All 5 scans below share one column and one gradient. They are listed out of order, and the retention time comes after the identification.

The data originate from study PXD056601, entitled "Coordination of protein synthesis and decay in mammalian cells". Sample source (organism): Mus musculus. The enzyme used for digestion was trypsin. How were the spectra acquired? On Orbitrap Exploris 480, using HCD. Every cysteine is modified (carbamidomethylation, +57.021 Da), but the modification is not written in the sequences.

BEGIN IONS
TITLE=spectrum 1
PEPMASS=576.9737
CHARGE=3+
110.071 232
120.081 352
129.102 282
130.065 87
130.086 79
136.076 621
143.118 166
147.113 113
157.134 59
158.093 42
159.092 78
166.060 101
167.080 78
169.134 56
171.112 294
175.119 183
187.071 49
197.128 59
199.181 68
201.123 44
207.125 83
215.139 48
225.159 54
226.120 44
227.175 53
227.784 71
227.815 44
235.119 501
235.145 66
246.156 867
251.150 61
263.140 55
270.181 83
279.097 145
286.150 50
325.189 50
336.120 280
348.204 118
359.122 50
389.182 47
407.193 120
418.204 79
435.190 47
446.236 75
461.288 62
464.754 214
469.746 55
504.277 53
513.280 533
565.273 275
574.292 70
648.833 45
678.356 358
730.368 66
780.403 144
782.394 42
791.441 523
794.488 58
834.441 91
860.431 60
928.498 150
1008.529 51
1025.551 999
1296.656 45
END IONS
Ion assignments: 175.119 (y1 +R), 246.156 (y2 +A), 418.204 (y4 +GD), 565.273 (y5 +F), 678.356 (y6 +I), 791.441 (y7 +L), 928.498 (y8 +H), 464.754 (y8++), 1025.551 (y9 +P), 513.280 (y9++), 1296.656 (y12 +DGV), 648.833 (y12++), 730.368 (y13++ +Y), 171.112 (b2 +LG), 270.181 (b3 +V), 158.093 (y1-NH3), 1008.529 (y9-NH3), 504.277 (y9-H2O++), 143.118 (a2), 169.134 (internal VP-CO), 187.071 (internal DA), 197.128 (internal VP), 199.181 (internal LI-CO), 207.125 (internal PH-CO), 227.175 (internal LI), 235.119 (internal PH), 235.145 (internal VY-CO), 251.150 (internal HL), 263.140 (internal VY), 279.097 (internal YD), 336.120 (internal YDG), 348.204 (internal PHL), 435.190 (internal GVYD), 461.288 (internal PHLI), 110.071 (immonium H), 120.081 (immonium F), 136.076 (immonium Y)
Rank 1: LGVYDGVPHLIFGDAR
Estimated probability: 0.99
Elution time: 116.2 minutes

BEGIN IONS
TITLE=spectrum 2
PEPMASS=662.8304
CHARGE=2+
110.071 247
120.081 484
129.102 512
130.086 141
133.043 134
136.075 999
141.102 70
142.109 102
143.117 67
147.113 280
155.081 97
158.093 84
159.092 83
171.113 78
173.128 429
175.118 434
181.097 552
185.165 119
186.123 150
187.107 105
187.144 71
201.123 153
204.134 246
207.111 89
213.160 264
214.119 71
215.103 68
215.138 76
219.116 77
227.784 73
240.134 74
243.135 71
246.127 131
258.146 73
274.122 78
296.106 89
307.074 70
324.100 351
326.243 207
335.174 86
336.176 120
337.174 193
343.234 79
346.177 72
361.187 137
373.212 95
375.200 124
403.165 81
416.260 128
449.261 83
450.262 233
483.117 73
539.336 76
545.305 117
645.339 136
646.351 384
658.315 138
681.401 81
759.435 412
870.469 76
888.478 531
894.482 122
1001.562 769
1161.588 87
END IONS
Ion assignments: 175.118 (y1 +R), 416.260 (y4 +AGL), 545.305 (y5 +E), 646.351 (y6 +T), 759.435 (y7 +L), 888.478 (y8 +E), 1001.562 (y9 +L), 1161.588 (y10 +C), 324.100 (b2 +YC), 158.093 (y1-NH3), 870.469 (y8-H2O), 296.106 (a2), 403.165 (internal CLE), 133.043 (immonium C(cam)), 136.075 (immonium Y)
Rank 1: YCLELTEAGLR
Estimated probability: 0.99
Elution time: 97.9 minutes

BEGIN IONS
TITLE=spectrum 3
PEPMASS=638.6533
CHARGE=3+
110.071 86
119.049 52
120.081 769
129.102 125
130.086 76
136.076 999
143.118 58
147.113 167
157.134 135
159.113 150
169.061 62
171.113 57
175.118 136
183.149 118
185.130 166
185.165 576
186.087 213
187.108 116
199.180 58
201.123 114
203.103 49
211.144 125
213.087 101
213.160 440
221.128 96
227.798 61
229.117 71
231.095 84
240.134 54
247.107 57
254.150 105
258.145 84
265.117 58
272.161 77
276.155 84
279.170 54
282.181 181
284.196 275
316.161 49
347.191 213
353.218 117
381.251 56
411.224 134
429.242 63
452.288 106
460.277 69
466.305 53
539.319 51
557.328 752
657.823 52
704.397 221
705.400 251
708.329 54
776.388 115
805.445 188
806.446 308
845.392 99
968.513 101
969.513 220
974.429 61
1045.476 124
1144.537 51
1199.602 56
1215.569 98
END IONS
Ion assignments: 175.118 (y1 +R), 708.329 (y6), 845.392 (y7 +H), 974.429 (y8 +E), 1045.476 (y9 +A), 1144.537 (y10 +V), 1215.569 (y11 +A), 657.823 (y12++ +V), 186.087 (b2 +AN), 169.061 (b2-NH3), 110.071 (immonium H), 120.081 (immonium F)
Rank 1: ANVMALVAVAEHAGEFER
Estimated probability: 0.99
Elution time: 122.3 minutes

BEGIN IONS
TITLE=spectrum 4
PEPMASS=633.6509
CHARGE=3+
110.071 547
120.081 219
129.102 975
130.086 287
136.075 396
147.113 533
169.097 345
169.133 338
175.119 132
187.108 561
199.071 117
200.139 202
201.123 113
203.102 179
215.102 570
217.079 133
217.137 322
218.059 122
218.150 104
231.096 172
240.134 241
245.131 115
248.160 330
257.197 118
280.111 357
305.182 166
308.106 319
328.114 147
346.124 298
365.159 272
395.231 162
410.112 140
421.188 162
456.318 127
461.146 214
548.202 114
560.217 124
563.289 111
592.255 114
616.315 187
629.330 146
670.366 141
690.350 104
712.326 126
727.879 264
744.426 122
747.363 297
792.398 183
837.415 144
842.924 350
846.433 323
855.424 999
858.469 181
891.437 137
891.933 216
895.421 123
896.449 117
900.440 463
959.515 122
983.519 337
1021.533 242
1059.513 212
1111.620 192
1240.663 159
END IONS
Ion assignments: 147.113 (y1 +K), 248.160 (y2 +T), 395.231 (y3 +F), 629.330 (y5 +SF), 855.424 (y7 +PE), 983.519 (y8 +K), 1111.620 (y9 +K), 1240.663 (y10 +E), 670.366 (y11++ +V), 727.879 (y12++ +D), 792.398 (y13++ +E), 842.924 (y14++ +T), 900.440 (y15++ +D), 215.102 (b2 +VD), 560.217 (b5 +TED), 129.102 (y1-H2O), 130.086 (y1-NH3), 837.415 (y7-H2O), 891.437 (y15-H2O++), 891.933 (y15-NH3++), 187.108 (a2), 203.102 (internal TE-CO), 231.096 (internal TE), 257.197 (internal KK), 328.114 (internal DTE-H2O), 346.124 (internal DTE), 120.081 (immonium F)
Rank 1: VDTEDVEKKPESFFTK
Estimated probability: 0.99
Elution time: 78.3 minutes

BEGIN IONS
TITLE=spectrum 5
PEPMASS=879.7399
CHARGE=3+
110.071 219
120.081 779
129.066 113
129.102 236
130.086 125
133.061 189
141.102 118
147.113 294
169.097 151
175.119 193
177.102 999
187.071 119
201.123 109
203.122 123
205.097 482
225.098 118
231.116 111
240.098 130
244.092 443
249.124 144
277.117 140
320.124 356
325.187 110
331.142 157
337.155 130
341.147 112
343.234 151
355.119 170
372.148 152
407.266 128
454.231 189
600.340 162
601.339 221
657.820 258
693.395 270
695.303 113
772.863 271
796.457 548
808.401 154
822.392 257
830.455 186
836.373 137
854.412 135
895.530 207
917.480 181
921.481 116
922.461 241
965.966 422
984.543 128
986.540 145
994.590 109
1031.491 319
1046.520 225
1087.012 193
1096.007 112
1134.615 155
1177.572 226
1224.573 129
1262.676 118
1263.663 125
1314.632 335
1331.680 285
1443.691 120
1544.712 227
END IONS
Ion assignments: 147.113 (y1 +K), 407.266 (y3 +FL), 693.395 (y6 +GTQ), 830.455 (y7 +H), 917.480 (y8 +S), 1046.520 (y9 +E), 1177.572 (y10 +M), 1314.632 (y11 +H), 657.820 (y11++), 1443.691 (y12 +E), 1544.712 (y13 +T), 772.863 (y13++), 822.392 (y14++ +V), 922.461 (y16++ +SL), 965.966 (y17++ +S), 1031.491 (y18++ +M), 205.097 (b2 +GF), 320.124 (b3 +D), 129.102 (y1-H2O), 130.086 (y1-NH3), 1087.012 (y19-NH3++), 177.102 (a2), 201.123 (internal SL), 225.098 (internal SH), 244.092 (internal DQ), 110.071 (immonium H), 120.081 (immonium F)
Rank 1: GFDQQMSSLVTEHMESHGTQFLK
Estimated probability: 0.99
Elution time: 106.8 minutes